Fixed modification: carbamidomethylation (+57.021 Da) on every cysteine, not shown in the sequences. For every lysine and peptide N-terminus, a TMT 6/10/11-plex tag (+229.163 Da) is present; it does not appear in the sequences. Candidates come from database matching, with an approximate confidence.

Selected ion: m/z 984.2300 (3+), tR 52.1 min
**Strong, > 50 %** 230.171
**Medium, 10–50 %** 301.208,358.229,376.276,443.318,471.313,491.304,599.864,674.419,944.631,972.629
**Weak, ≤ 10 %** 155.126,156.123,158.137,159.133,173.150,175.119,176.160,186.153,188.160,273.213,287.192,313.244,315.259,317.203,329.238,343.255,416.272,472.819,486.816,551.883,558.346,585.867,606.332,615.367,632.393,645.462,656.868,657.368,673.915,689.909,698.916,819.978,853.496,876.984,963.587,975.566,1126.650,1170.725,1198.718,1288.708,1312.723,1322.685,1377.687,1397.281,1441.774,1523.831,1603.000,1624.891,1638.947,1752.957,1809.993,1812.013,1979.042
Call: AGISGKPEPTIEWYKDDK
Assignment confidence: 0.99
Chemical formula: C124[13C]16H220N26[15N]4O38 | Calculated mass: 2949.6623 Da | Error: +2.0 ppm | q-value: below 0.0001 | Observed mass: 2949.668 Da | Order not shown by the fragments: P7-E8, P9-T10
Interpreted peaks: {"230.171": "cleaved tag", "376.276": "y1", "491.304": "y2", "972.629": "b6", "358.229": "b2", "599.864": "b8(2+)", "301.208": "b1", "471.313": "b3", "443.318": "a3", "944.631": "a6", "1288.708": "y16-NH3(2+)", "486.816": "b6(2+)", "698.916": "b10(2+)", "606.332": "y3", "273.213": "a1", "1126.650": "y5", "1198.718": "b8", "963.587": "y4", "615.367": "b5", "558.346": "b4", "876.984": "y10(2+)", "819.978": "b12(2+)", "1979.042": "y12", "1312.723": "y6", "1752.957": "y10", "1441.774": "y7", "689.909": "b10-H2O(2+)", "657.368": "y6(2+) iso1", "656.868": "y6(2+)", "1638.947": "b12", "1170.725": "a8"}

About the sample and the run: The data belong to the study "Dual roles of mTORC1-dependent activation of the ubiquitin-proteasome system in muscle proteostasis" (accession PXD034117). Species: Mus musculus. Conditions of this sample: material: skeletal muscle. Digestion of the proteins employed trypsin. Instrument: Q Exactive HF.